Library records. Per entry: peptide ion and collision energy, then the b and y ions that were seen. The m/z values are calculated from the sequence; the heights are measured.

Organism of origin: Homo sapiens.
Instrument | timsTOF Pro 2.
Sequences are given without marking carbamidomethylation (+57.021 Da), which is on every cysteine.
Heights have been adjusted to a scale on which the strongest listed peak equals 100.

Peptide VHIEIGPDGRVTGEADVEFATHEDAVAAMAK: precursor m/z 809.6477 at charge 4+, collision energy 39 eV
218.150 | 41.38 y2
237.135 | 37.06 b2
349.190 | 67.24 y3
350.219 | 65.53 b3
420.228 | 68.12 y4
479.261 | 83.64 b4
491.265 | 82.76 y5
537.788 | 49.15 b10^2
572.277 | 100.00 y11^2
590.333 | 7.76 y6
592.345 | 71.53 b5
607.795 | 51.71 y12^2
649.367 | 80.18 b6
661.370 | 92.24 y7
681.330 | 97.41 y13^2
776.397 | 52.59 y8
795.385 | 96.53 y15^2
823.910 | 50.88 b16^2
861.446 | 42.24 b8
873.444 | 37.06 b17^2
905.440 | 42.24 y9
937.966 | 26.73 b18^2
1011.500 | 67.24 b19^2
1042.499 | 53.47 y10
1047.019 | 51.71 b20^2
1143.546 | 55.18 y11
1214.583 | 18.97 y12
1294.108 | 65.53 y25^2
1361.652 | 68.12 y13
1379.161 | 51.71 y27^2

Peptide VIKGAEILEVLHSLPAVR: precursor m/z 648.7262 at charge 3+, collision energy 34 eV
356.224 | 77.59 b7^2
398.276 | 52.59 b4
412.766 | 5.77 b8^2
442.277 | 41.67 y4
469.313 | 39.75 b5
496.306 | 45.51 y9^2
555.361 | 89.75 y5
598.356 | 38.45 b6
617.369 | 78.22 y11^2
642.393 | 83.35 y6
651.893 | 42.94 b12^2
673.911 | 75.00 y12^2
695.409 | 77.59 b13^2
711.440 | 41.02 b7
738.433 | 45.51 y13^2
773.951 | 41.02 y14^2
779.452 | 31.42 y7
802.462 | 100.00 y15^2
824.524 | 33.98 b8
866.509 | 61.52 y16^2
892.536 | 38.45 y8
953.567 | 35.25 b9
991.605 | 37.18 y9
1052.635 | 33.33 b10
1120.647 | 33.33 y10
1165.719 | 30.13 b11
1233.731 | 7.05 y11
1346.815 | 12.82 y12

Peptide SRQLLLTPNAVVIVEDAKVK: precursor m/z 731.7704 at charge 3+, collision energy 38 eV
374.276 | 32.79 y3
406.753 | 33.62 b7^2
445.313 | 27.47 y4
451.271 | 14.34 y8^2
500.806 | 47.12 y9^2
512.301 | 48.36 b9^2
547.819 | 72.56 b10^2
560.340 | 30.74 y5
597.354 | 45.48 b11^2
598.367 | 42.63 b5
642.880 | 23.77 y12^2
646.888 | 68.46 b12^2
689.383 | 34.01 y6
691.406 | 47.95 y13^2
703.430 | 27.47 b13^2
711.451 | 100.00 b6
752.964 | 43.43 b14^2
788.451 | 42.21 y7
812.499 | 47.53 b7
901.535 | 21.72 y8
1000.604 | 40.16 y9
1094.632 | 27.88 b10
1099.672 | 20.08 y10
1170.709 | 20.50 y11
1193.700 | 24.18 b11
1284.752 | 18.44 y12
1292.769 | 13.11 b12
1381.805 | 9.42 y13

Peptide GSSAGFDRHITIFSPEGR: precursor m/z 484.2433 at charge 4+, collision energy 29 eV
229.622 | 62.65 y4^2
232.140 | 45.78 y2
361.183 | 39.16 y3
458.207 | 53.61 b9^2
458.236 | 52.39 y4
514.749 | 51.81 b10^2
545.268 | 66.85 y5
565.273 | 100.00 b11^2
621.815 | 59.62 b12^2
622.247 | 44.58 b7
692.336 | 63.23 y6
695.349 | 42.16 b13^2
738.865 | 24.10 b14^2
778.348 | 24.10 b8
805.420 | 12.65 y7
816.418 | 58.45 y14^2
906.468 | 21.69 y8
915.407 | 42.16 b9
1028.491 | 16.87 b10
1129.538 | 32.52 b11
1156.611 | 15.66 y10
1242.623 | 33.74 b12

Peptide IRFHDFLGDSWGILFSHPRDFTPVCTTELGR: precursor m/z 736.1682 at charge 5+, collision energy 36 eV
408.711 | 20.79 b6^2
474.267 | 89.11 y4
551.277 | 67.33 b9^2
669.347 | 31.69 b5
676.362 | 75.24 y6
716.344 | 54.44 b12^2
772.886 | 100.00 b13^2
836.393 | 30.69 y7
1067.031 | 61.38 y18^2
1101.548 | 62.35 b9
1152.084 | 55.47 y20^2
1188.580 | 85.16 b10

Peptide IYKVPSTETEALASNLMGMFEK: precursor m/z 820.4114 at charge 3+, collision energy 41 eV
395.229 | 43.24 b7^2
423.224 | 39.31 y3
428.209 | 21.84 y7^2
504.318 | 28.83 b4
510.274 | 24.45 b9^2
554.264 | 27.95 y4
574.795 | 27.95 b10^2
610.314 | 100.00 b11^2
611.286 | 51.07 y5
666.856 | 19.65 b12^2
688.403 | 32.74 b6
702.374 | 35.38 b13^2
742.326 | 44.97 y6
802.912 | 31.01 b15^2
855.410 | 8.73 y7
859.454 | 37.11 b16^2
918.493 | 44.53 b8
924.974 | 27.51 b17^2
969.453 | 44.12 y8
978.458 | 37.99 y18^2
1019.541 | 3.93 b9
1056.485 | 23.14 y9
1092.539 | 31.88 b20^2
1127.522 | 47.61 y10
1148.583 | 31.01 b10
1219.620 | 51.51 b11
1240.606 | 24.89 y11
1311.644 | 20.52 y12
1332.705 | 11.79 b12
1604.817 | 10.48 b15

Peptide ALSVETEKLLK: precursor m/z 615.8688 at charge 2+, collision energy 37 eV
260.197 | 100.00 y2
371.229 | 37.89 b4
501.376 | 59.08 y4
601.319 | 35.60 b6
630.419 | 59.08 y5
731.466 | 35.60 y6
860.509 | 40.16 y7
959.577 | 40.16 y8
971.541 | 84.86 b9
1046.609 | 45.46 y9
1084.625 | 35.60 b10
1159.693 | 37.89 y10

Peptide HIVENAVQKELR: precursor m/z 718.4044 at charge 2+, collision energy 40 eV
251.150 | 75.78 b2
288.203 | 74.76 y2
350.219 | 66.31 b3
417.246 | 100.00 y3
479.261 | 58.94 b4
545.341 | 72.61 y4
593.304 | 71.58 b5
664.341 | 71.58 b6
673.399 | 70.51 y5
763.410 | 65.28 b7
772.468 | 49.46 y6
843.505 | 71.58 y7
891.468 | 75.78 b8
957.548 | 29.47 y8
1019.563 | 44.21 b9
1086.590 | 71.58 y9
1148.606 | 58.94 b10
1185.659 | 41.06 y10
1261.690 | 43.16 b11
1298.743 | 63.13 y11

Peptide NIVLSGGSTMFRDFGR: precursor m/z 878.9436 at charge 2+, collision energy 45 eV
232.140 | 77.98 y2
327.203 | 31.35 b3
379.209 | 100.00 y3
440.287 | 31.35 b4
494.236 | 50.83 y4
527.319 | 29.66 b5
641.362 | 25.42 b7
1378.678 | 7.63 b13
1430.685 | 30.52 y13

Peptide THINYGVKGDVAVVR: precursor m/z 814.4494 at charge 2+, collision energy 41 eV
352.198 | 61.43 b3
444.293 | 39.21 y4
466.241 | 29.42 b4
543.361 | 30.05 y5
629.304 | 100.00 b5
686.326 | 45.75 b6
715.410 | 51.61 y7
785.394 | 28.10 b7
843.505 | 38.57 y8
913.489 | 47.07 b8
942.573 | 40.53 y9
999.595 | 15.03 y10
1085.537 | 24.18 b10
1162.658 | 28.76 y11
1184.606 | 18.30 b11
1276.701 | 25.49 y12
1354.711 | 40.53 b13
1389.785 | 30.05 y13